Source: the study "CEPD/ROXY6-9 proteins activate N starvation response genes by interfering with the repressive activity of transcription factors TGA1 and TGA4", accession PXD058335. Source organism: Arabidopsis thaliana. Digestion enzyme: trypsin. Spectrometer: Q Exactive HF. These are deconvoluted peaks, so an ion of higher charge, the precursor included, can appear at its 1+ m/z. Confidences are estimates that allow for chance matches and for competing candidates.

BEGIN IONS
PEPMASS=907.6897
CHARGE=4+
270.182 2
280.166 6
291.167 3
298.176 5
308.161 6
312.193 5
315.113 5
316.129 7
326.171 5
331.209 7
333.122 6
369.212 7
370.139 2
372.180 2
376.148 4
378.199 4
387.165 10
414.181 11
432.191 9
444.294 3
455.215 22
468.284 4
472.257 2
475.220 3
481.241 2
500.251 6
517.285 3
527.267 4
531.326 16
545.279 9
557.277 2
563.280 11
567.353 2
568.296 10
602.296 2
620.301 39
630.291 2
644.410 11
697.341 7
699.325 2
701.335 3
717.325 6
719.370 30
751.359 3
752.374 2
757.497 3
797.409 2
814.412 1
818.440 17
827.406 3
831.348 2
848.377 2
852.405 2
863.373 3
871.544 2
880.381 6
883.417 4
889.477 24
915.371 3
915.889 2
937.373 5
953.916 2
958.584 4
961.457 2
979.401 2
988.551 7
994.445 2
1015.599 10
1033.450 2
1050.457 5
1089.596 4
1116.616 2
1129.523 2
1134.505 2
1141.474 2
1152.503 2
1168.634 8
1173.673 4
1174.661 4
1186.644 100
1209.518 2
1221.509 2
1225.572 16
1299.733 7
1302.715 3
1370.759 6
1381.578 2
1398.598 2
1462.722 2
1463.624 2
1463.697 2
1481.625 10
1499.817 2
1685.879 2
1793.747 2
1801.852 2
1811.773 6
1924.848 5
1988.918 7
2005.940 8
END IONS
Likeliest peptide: AC[Carbamidomethyl]TVLGDYGGGTGSNAFNSLWEALPTVAVVGGQSSGK (prob. 0.99)
Modified residues: carbamidomethylation on C2; Calculated mass: 3626.7311 Da; Matched intensity: 64%; Order not fixed by the main ion series: A1-T3, G11-T12, S14-A16, F17-L20, G32-Q33, S35-K37
Ion assignments:
int(VLG): 270.182
int(PTV-H2O): 280.166
y3: 291.167
int(PTV): 298.176
int(LPT): 312.193
b3-H2O: 315.113
int(WE): 316.129
b3: 333.122
int(PTVA): 369.212
y4: 378.199
int(WEA): 387.165
b4-H2O: 414.181
b4: 432.191
int(PTVAV): 468.284
int(LWEA): 500.251
a5: 517.285
b5-H2O: 527.267
b5: 545.279
y6: 563.280
int(PTVAVV): 567.353
b6: 602.296
y7: 620.301
b7-H2O: 699.325
b7: 717.325
y8: 719.370
y9: 818.440
b8: 880.381
y10: 889.477
y11: 988.551
b10: 994.445
b11-H2O: 1033.450
y12: 1089.596
b12-H2O: 1134.505
b12: 1152.503
y13-H2O: 1168.634
y13: 1186.644
b13: 1209.518
y14: 1299.733
y15: 1370.759
b16-H2O: 1463.624
b16: 1481.625
y16: 1499.817
y17: 1685.879
b19-H2O: 1811.773
b20-H2O: 1924.848